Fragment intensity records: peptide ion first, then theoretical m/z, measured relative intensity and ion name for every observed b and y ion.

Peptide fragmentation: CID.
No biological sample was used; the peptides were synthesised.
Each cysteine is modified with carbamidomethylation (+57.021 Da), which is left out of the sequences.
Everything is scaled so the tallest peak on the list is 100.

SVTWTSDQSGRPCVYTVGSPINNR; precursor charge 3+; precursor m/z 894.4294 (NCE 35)
(288.155,3) b3
(403.205,3) y3
(428.735,3) y8++
(474.235,2) b4
(516.289,2) y4
(560.791,2) y10++
(575.282,3) b5
(603.281,8) b11++
(613.342,32) y5
(662.314,2) b6
(690.340,3) y12++
(700.374,23) y6
(731.823,3) b13++
(738.867,30) y13++
(757.395,100) y7
(777.341,4) b7
(781.357,16) b14++
(816.917,8) y14++
(845.428,14) y15++
(856.464,21) y8
(862.888,23) b15++
(905.400,1) b8
(913.412,10) b16++
(952.973,6) y17++
(957.511,17) y9
(962.947,36) b17++
(991.457,20) b18++
(992.432,5) b9
(1010.487,14) y18++
(1034.973,22) b19++
(1049.453,3) b10
(1054.003,25) y19++
(1083.500,2) b20++
(1104.527,34) y20++
(1120.575,15) y10
(1140.042,5) b21++
(1197.566,19) y21++
(1205.555,36) b11
(1219.643,3) y11
(1248.090,7) y22++
(1254.085,7) b23++
(1462.638,1) b13
(1476.726,5) y13
(1561.706,2) b14

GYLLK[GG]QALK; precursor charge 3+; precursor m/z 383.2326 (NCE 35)
(130.602,1) y2++
(147.113,3) y1
(221.092,21) b2
(230.150,1) y4++
(260.197,4) y2
(331.234,15) y3
(334.176,14) b3
(345.203,7) b5++
(351.219,18) y5++
(407.761,37) y6++
(409.232,2) b6++
(444.751,3) b7++
(447.260,6) b4
(459.293,13) y4
(464.303,100) y7++
(501.293,2) b8++
(545.835,1) y8++
(701.430,2) y5

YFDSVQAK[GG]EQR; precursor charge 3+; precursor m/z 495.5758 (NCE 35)
(175.119,1) y1
(303.178,3) y2
(311.139,13) b2
(337.683,4) y4++
(373.201,7) y5++
(426.166,4) b3
(432.220,9) y3
(437.230,5) y6++
(486.765,21) y7++
(513.198,1) b4
(530.281,10) y8++
(587.794,100) y9++
(612.266,2) b5
(661.328,25) y10++
(674.358,4) y4
(740.325,2) b6
(745.395,6) y5
(873.454,2) y6

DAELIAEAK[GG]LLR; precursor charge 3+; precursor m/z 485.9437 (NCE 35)
(175.119,5) y1
(187.071,19) b2
(201.147,2) y3++
(288.203,9) y2
(316.114,16) b3
(322.216,7) y4++
(357.735,16) y5++
(401.287,14) y3
(422.256,12) y6++
(429.198,18) b4
(457.775,49) y7++
(514.317,55) y8++
(528.272,3) b9++
(542.282,8) b5
(570.859,51) y9++
(584.814,2) b10++
(613.319,6) b6
(635.380,100) y10++
(641.356,2) b11++
(643.425,4) y4
(670.898,3) y11++
(714.462,3) y5
(742.362,3) b7
(813.399,2) b8
(843.505,2) y6
(914.542,3) y7

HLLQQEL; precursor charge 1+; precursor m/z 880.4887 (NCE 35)
(251.150,5) b2
(364.234,9) b3
(389.203,10) y3
(492.293,26) b4
(517.262,7) y4
(620.352,46) b5
(630.346,22) y5
(743.430,6) y6
(749.394,100) b6

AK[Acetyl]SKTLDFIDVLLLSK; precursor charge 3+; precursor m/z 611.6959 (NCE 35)
(229.142,1) b4++
(234.145,6) y2
(242.150,4) b2
(329.182,2) b3
(347.229,9) y3
(394.250,4) y7++
(450.792,9) y8++
(457.277,2) b4
(460.313,22) y4
(467.256,36) b8++
(524.326,39) y9++
(558.325,1) b5
(573.397,27) y5
(581.840,45) y10++
(630.845,27) b11++
(671.409,4) b6
(672.465,19) y6
(687.387,14) b12++
(743.929,10) b13++
(752.953,1) y13++
(786.436,10) b7
(787.492,100) y7
(796.469,20) y14++
(800.471,9) b14++
(843.987,4) b15++
(900.576,15) y8
(933.504,36) b8
(1046.588,3) b9
(1047.645,4) y9
(1161.615,2) b10
(1162.672,2) y10